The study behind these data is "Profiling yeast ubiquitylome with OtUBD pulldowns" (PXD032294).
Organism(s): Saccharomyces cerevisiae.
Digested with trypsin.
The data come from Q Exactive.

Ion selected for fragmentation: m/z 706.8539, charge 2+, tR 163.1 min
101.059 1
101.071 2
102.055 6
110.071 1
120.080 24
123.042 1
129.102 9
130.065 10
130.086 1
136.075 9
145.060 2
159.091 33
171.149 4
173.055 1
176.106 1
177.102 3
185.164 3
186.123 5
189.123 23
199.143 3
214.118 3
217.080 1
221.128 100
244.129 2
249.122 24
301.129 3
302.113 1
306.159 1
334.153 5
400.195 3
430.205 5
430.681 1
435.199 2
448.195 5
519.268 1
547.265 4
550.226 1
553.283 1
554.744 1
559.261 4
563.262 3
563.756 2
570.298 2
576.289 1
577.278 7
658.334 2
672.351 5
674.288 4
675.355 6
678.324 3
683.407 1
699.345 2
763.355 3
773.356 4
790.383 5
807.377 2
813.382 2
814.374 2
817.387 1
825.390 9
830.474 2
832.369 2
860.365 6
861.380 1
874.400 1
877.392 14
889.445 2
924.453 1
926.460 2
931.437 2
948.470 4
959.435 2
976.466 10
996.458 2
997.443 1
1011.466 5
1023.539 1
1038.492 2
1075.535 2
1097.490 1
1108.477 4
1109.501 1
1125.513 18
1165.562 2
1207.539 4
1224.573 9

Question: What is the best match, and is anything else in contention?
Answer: TFWDKFWNVVA (prob. 0.99)

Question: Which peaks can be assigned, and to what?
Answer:
120.080 immonium F
159.091 immonium W
171.149 VV-CO internal
186.123 NV-CO internal
189.123 y2
199.143 VV internal
214.118 NV internal
221.128 a2
244.129 DK internal
249.122 b2
301.129 WN internal
302.113 WD internal
306.159 FW-CO internal
334.153 FW internal
400.195 WNV internal
430.205 WDK internal
435.199 b3
448.195 FWN internal
547.265 FWNV internal
550.226 b4
554.744 b8-NH3^2
563.262 b8^2
576.289 KFWN internal
577.278 FWDK internal
678.324 b5
807.377 b6-H2O
825.390 b6
1011.466 b7
1108.477 b8-NH3
1125.513 b8
1207.539 b9-NH3
1224.573 b9

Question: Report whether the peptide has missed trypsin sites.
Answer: Missed sites: 1, after K5.

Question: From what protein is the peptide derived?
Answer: Arginine permease CAN1 (CAN1, P04817), residues 580 to 590.

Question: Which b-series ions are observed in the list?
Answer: b2, b3, b4, b5, b6, b7, b8 and b9.

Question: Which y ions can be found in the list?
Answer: y2.